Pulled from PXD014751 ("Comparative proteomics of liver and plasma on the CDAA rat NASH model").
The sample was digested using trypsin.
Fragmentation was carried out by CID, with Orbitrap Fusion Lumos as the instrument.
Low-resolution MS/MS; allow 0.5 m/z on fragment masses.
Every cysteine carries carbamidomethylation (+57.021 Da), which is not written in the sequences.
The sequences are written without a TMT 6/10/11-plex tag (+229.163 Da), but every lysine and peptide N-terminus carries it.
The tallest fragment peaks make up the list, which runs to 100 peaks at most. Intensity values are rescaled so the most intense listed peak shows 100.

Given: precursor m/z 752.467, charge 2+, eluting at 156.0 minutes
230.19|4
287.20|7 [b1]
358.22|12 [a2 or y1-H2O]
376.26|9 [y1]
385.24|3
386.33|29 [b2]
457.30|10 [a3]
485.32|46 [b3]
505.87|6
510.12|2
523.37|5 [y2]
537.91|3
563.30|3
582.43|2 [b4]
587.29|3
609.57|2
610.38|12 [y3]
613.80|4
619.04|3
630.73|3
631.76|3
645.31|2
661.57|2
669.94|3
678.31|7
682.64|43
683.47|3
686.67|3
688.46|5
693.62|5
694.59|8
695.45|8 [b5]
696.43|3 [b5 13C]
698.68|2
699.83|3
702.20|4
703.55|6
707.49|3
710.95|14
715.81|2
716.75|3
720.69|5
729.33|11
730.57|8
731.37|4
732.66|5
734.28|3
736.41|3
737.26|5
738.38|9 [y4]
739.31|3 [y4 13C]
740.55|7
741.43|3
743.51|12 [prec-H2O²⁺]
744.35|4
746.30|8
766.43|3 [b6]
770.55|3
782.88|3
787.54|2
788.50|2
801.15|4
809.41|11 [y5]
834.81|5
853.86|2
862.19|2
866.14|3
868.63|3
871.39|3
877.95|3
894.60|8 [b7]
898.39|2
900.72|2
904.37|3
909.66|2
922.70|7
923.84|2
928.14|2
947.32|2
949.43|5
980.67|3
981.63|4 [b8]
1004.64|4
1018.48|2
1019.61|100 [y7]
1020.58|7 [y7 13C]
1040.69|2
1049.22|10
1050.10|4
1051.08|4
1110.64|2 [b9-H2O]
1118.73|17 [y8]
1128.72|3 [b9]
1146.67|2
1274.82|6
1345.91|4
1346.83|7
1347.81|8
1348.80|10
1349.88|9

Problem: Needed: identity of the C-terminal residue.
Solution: K (lysine).

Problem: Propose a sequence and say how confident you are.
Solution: GVVPLAQSFK (confidence 99%)